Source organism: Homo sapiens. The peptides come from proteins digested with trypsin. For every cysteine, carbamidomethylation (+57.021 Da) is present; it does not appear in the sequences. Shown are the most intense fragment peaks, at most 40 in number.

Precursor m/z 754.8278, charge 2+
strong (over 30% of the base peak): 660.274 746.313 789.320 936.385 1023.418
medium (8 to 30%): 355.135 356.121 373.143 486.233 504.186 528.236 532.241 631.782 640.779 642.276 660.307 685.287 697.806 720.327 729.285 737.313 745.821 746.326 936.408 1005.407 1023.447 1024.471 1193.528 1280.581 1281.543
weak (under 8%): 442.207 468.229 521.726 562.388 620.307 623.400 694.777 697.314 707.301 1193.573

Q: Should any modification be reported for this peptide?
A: Yes, list phosphorylation on Y11.

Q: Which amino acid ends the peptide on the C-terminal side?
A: R, that is, arginine.

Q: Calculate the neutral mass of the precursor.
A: It comes to 1507.641 Da, via (m/z − 1.00728) × 2.

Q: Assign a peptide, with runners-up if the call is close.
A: NNSGLSFEELY[Phospho]R
Match confidence: high, 99%

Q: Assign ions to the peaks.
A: 355.14 (b4-18), 356.12 (b4-17), 373.14 (b4), 468.23 (b5-18), 486.23 (b5), 631.78 (y10-18^2), 640.78 (y10^2), 642.28 (y4-18), 660.27 (y4), 697.81 (y11^2), 720.33 (b7), 745.82 (p-18^2), 746.31 (p-17^2), 746.33 (p-18^2 13C), 789.32 (y5), 936.39 (y6), 1005.41 (y7-18), 1023.42 (y7), 1193.53 (y9), 1280.58 (y10)